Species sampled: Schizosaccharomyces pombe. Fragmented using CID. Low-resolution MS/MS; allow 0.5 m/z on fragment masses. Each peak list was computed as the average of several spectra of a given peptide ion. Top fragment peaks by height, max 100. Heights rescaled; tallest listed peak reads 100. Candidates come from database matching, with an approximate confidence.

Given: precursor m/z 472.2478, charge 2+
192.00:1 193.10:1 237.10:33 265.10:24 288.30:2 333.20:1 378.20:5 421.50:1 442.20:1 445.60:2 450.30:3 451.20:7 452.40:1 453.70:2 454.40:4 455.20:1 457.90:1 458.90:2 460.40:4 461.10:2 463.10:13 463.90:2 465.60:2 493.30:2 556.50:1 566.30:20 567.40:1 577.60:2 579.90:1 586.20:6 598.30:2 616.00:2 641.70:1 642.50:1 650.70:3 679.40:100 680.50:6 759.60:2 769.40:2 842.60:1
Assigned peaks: 237.10 -> a2; 265.10 -> b2; 378.20 -> b3; 451.20 -> y3; 452.40 -> y3 M+1; 463.10 -> p-H2O 2+; 566.30 -> y4; 567.40 -> y4 M+1; 679.40 -> y5; 680.50 -> y5 M+1
Sequence: TYLDYLR 99%
Modifications: none; Elemental formula: C44H66N10O13; Intensity explained: 78%; Cleavages seen: 3 of 6; Organism: Schizosaccharomyces pombe; Residues the ladder does not order: T1-Y2, Y5-R7